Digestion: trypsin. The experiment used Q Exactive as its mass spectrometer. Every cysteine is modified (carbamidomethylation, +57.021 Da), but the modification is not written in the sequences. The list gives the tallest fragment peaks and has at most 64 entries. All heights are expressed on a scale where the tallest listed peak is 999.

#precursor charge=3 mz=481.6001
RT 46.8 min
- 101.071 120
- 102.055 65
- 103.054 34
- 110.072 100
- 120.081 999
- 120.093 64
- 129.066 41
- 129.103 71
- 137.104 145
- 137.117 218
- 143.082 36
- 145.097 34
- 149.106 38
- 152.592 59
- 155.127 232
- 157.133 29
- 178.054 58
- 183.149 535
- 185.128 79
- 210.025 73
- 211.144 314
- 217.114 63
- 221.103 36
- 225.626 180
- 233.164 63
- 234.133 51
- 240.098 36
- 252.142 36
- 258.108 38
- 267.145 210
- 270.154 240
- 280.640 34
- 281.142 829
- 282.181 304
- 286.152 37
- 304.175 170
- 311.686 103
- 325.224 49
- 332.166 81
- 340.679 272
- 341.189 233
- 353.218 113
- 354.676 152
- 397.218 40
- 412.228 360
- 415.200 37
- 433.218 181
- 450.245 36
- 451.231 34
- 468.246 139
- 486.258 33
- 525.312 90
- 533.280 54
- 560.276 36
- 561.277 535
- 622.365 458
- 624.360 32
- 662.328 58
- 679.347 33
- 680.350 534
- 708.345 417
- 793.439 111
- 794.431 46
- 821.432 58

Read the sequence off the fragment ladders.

Precursor m/z 481.6001 at 3+ works out to 1441.778 Da neutral mass.

Series: y; read from: C-terminus; start: water plus a proton (19.018):
y1 155.127: +136.109 = K(+8.01)
y2 270.154: +115.027 = D
y3 341.189: +71.035 = A
y4 412.228: +71.039 = A
y5 525.312: +113.084 = L/I
y6 622.365: +97.053 = P
From the last y ion up to MH+: 820.42 = a stretch that the mass alone does not identify

With a proton (1.007) as the starting point, the b ladder from the N-terminus reads:
b2 304.175: +303.168 = possibly F + R
b3 433.218: +129.043 = E
b4 561.277: +128.059 = Q
b5 708.345: +147.068 = F
b6 821.432: +113.087 = L/I

These singly charged ions give only part of the sequence: <gap 303.168>EQFLPLAADK[+8.0142]. Any L could be I.

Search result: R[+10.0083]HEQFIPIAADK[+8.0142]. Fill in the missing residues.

R[+10.0083]H weighs 303.168, for the gap of 303.168.
The peptide's calculated mass is 1441.780 Da.

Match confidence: 0.99
Interpreted peaks: y1 155.127, y2 270.154, y3 341.189, y4 412.228, y5 525.312, y6 622.365, y6^2 311.686, b2 304.175, b2^2 152.592, b3 433.218, b3^2 217.114, b4 561.277, b4^2 281.142, b5 708.345, b5^2 354.676, b6 821.432, y1-H2O 137.117, y2-H2O 252.142, b7-NH3^2 451.231, a4 533.280, a5 680.350, a6 793.439, internal AA 143.082, internal IA-CO 157.133, internal IP-CO 183.149, internal IA 185.128, internal IP 211.144, internal EQ-H2O 240.098, internal EQ 258.108, internal PIA 282.181, internal PIAA 353.218, internal PIAAD 468.246, immonium Q 101.071, immonium E 102.055, immonium H 110.072, immonium F 120.081